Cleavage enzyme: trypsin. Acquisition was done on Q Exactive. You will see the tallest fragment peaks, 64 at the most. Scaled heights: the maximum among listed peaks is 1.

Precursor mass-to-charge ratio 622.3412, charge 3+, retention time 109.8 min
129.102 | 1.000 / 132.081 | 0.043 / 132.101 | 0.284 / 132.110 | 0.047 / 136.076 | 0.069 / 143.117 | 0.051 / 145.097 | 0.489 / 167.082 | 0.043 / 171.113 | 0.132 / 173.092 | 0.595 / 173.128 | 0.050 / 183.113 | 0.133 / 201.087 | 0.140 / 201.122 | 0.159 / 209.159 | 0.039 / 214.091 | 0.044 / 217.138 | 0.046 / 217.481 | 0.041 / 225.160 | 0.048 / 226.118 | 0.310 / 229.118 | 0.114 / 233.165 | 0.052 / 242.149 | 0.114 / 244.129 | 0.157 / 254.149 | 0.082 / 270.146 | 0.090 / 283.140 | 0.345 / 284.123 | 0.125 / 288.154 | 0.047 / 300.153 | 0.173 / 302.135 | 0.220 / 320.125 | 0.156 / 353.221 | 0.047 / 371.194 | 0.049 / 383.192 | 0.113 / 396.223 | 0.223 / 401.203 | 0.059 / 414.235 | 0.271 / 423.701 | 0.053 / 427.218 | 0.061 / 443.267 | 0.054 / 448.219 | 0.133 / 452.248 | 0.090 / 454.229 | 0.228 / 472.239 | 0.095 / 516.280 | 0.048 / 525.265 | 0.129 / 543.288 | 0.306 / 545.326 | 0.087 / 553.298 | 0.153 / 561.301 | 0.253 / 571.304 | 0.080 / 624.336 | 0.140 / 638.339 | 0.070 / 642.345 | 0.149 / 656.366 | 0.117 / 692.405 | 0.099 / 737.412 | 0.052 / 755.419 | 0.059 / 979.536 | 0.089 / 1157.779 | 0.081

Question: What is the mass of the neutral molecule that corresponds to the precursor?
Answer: Neutral mass = 3 × (m/z − 1.00728) = 1864.002 Da.

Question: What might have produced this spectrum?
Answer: TAEVAVALMSSLFGDKLL
Estimated confidence: almost certain, 99%

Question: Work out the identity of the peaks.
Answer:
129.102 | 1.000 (?) / 132.081 | 0.043 (?) / 132.101 | 0.284 (y1) / 132.110 | 0.047 (?) / 136.076 | 0.069 (?) / 143.117 | 0.051 (?) / 145.097 | 0.489 (a2) / 167.082 | 0.043 (?) / 171.113 | 0.132 (?) / 173.092 | 0.595 (b2) / 173.128 | 0.050 (?) / 183.113 | 0.133 (?) / 201.087 | 0.140 (?) / 201.122 | 0.159 (?) / 209.159 | 0.039 (?) / 214.091 | 0.044 (?) / 217.138 | 0.046 (?) / 217.481 | 0.041 (?) / 225.160 | 0.048 (?) / 226.118 | 0.310 (?) / 229.118 | 0.114 (?) / 233.165 | 0.052 (?) / 242.149 | 0.114 (internal-AVA) / 244.129 | 0.157 (?) / 254.149 | 0.082 (?) / 270.146 | 0.090 (internal-SSL-H2O) / 283.140 | 0.345 (?) / 284.123 | 0.125 (b3-H2O) / 288.154 | 0.047 (internal-SSL) / 300.153 | 0.173 (internal-AEV) / 302.135 | 0.220 (b3) / 320.125 | 0.156 (internal-FGD) / 353.221 | 0.047 (?) / 371.194 | 0.049 (internal-AEVA) / 383.192 | 0.113 (b4-H2O) / 396.223 | 0.223 (?) / 401.203 | 0.059 (b4) / 414.235 | 0.271 (internal-GDKL) / 423.701 | 0.053 (?) / 427.218 | 0.061 (?) / 443.267 | 0.054 (?) / 448.219 | 0.133 (internal-FGDK) / 452.248 | 0.090 (?) / 454.229 | 0.228 (b5-H2O) / 472.239 | 0.095 (b5) / 516.280 | 0.048 (?) / 525.265 | 0.129 (?) / 543.288 | 0.306 (?) / 545.326 | 0.087 (y5) / 553.298 | 0.153 (b6-H2O) / 561.301 | 0.253 (?) / 571.304 | 0.080 (b6) / 624.336 | 0.140 (b7-H2O) / 638.339 | 0.070 (?) / 642.345 | 0.149 (b7) / 656.366 | 0.117 (?) / 692.405 | 0.099 (y6) / 737.412 | 0.052 (b8-H2O) / 755.419 | 0.059 (b8) / 979.536 | 0.089 (y9) / 1157.779 | 0.081 (?)